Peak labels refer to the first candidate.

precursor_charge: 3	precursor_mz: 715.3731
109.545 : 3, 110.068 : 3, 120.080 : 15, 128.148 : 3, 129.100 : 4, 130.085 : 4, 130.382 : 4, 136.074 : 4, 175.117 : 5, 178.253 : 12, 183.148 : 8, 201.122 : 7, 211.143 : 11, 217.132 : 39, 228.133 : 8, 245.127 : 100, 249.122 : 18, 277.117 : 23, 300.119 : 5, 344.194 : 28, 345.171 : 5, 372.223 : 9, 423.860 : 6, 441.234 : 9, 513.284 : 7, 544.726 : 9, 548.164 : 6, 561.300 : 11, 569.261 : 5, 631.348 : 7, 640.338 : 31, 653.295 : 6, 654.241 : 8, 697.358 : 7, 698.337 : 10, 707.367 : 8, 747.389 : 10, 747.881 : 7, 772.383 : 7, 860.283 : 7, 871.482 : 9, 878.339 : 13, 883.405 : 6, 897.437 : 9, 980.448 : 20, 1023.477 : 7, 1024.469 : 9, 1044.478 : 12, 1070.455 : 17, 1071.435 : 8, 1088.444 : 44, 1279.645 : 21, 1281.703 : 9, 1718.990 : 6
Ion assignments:
| m/z | ion |
|---|---|
| 175.117 | y1 +R |
| 631.348 | y5 |
| 897.437 | y7 +HE |
| 1279.645 | y11 |
| 640.338 | y11 2+ |
| 747.389 | y13 2+ +TL |
| 277.117 | b2 +FE |
| 249.122 | a2 |
| 110.068 | imm H |
| 120.080 | imm F |
Peptide candidates:
- FELNFTLPITAHEN(deam)DLIR 60%
Observed mass: 2143.097 Da

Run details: Recorded for this sample: organism: Saccharomyces cerevisiae. Enzyme used for proteolysis: trypsin. Fragmentation mode: HCD.